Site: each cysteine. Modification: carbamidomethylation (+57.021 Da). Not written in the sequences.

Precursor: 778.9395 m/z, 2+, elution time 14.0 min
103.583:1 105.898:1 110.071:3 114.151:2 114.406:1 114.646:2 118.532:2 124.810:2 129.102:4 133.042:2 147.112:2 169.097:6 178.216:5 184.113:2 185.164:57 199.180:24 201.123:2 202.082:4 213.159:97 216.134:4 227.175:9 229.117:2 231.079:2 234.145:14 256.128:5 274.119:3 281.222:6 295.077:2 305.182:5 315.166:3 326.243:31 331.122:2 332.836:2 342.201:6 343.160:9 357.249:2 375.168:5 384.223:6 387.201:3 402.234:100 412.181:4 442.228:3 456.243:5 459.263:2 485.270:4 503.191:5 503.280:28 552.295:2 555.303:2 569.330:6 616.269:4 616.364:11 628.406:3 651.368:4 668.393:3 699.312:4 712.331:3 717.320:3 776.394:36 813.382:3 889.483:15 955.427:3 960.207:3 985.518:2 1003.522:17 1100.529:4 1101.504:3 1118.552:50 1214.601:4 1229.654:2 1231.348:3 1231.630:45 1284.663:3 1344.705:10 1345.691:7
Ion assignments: y1 +K at 147.112, y2 +S at 234.145, y3 +A at 305.182, y4 +P at 402.234, y5 +T at 503.280, y6 +L at 616.364, y7 +C at 776.394, y8 +L at 889.483, y9 +N at 1003.522, y10 +D at 1118.552, y11 +I at 1231.630, y12 +I at 1344.705, b2 +VL at 213.159, b3 +I at 326.243, b6 +IDN at 668.393, y1-H2O at 129.102, y2-H2O at 216.134, y4-H2O at 384.223, y5-H2O at 485.270, y9-H2O at 985.518, y10-H2O at 1100.529, y11-NH3 at 1214.601, b6-NH3 at 651.368, a2 at 185.164, internal PA at 169.097, internal LI-CO at 199.180, internal ID-CO at 201.123, internal LI at 227.175, internal ID at 229.117, internal PAS at 256.128, internal LC at 274.119, internal IID at 342.201, internal IDN at 343.160, internal CLT at 375.168, internal IIDN at 456.243, internal DNLC at 503.191, imm C(cam) at 133.042
Best candidate: VLIIDNLCLTPASK
Est. probability: 0.99
Modifications: only the fixed ones
Molecular formula: C69H121N17O21S
Calculated monoisotopic mass: 1555.8644 Da
Mass error: +0.1 ppm
Share of listed intensity explained: 85%
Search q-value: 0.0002
Neutral mass: 1555.864 Da
Stretches of unproven order: V1-L2

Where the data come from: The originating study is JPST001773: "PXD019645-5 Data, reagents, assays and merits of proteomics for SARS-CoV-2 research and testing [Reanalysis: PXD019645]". Protease used: trypsin. The spectra were recorded on Orbitrap Fusion Lumos.